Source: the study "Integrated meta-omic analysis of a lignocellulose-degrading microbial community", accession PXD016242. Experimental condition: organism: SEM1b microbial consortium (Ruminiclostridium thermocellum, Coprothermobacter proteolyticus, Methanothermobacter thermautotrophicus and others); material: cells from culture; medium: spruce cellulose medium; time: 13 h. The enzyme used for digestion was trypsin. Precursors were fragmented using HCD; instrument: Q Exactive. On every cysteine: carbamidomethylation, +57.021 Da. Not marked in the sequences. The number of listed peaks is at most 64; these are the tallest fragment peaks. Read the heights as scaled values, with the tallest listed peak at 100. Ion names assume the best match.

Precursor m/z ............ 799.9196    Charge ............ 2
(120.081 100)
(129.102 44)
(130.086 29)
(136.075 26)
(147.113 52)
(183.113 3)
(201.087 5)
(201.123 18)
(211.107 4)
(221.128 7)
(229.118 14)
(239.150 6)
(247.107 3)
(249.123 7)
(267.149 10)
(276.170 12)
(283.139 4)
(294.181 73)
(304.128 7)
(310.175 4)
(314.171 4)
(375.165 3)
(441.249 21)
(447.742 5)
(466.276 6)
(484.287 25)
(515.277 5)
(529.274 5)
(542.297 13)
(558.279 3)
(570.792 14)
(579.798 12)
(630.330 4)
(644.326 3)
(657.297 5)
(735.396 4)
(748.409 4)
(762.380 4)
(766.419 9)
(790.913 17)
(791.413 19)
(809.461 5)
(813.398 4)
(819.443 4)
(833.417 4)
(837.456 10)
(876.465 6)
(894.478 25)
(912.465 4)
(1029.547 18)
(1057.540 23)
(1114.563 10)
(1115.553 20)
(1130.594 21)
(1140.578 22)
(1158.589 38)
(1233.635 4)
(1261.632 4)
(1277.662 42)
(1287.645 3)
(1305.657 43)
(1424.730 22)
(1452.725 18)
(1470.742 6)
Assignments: [(120.081, "imm. F"), (129.102, "y1-H2O"), (130.086, "y1-NH3"), (136.075, "imm. Y"), (147.113, "y1"), (201.123, "a2"), (211.107, "b2-H2O"), (221.128, "int. TF-CO"), (229.118, "b2"), (249.123, "int. TF"), (276.170, "y2-H2O"), (283.139, "int. PGQ"), (294.181, "y2"), (310.175, "b3-H2O"), (441.249, "y3"), (447.742, "b9²⁺"), (466.276, "b4-H2O"), (484.287, "b4"), (529.274, "b10²⁺"), (542.297, "y4"), (558.279, "y10²⁺"), (570.792, "b11-H2O²⁺"), (579.798, "b11²⁺"), (644.326, "b12-H2O²⁺"), (735.396, "y13²⁺"), (748.409, "b7-H2O"), (762.380, "y6"), (766.419, "b7"), (790.913, "parent-H2O²⁺"), (791.413, "parent-NH3²⁺"), (809.461, "a8"), (819.443, "b8-H2O"), (833.417, "y7"), (837.456, "b8"), (876.465, "b9-H2O"), (894.478, "b9"), (1029.547, "a10"), (1057.540, "b10"), (1115.553, "y10"), (1130.594, "a11"), (1140.578, "b11-H2O"), (1158.589, "b11"), (1277.662, "a12"), (1287.645, "b12-H2O"), (1305.657, "b12"), (1424.730, "a13"), (1452.725, "b13")]
Putative peptide: EVVRPGQAGYTFFK
Chance of being right: 99%
Theoretical neutral mass: 1597.8253 Da
Precursor error: -0.4 ppm
Backbone bonds with an ion: 10 of 13
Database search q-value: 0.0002
Protein match: Chorismate synthase (aroC, A3DDD8)
Position in protein: 118-131
Species: Acetivibrio thermocellus
Residues whose order the peaks leave open: V3-R4, P5-Q7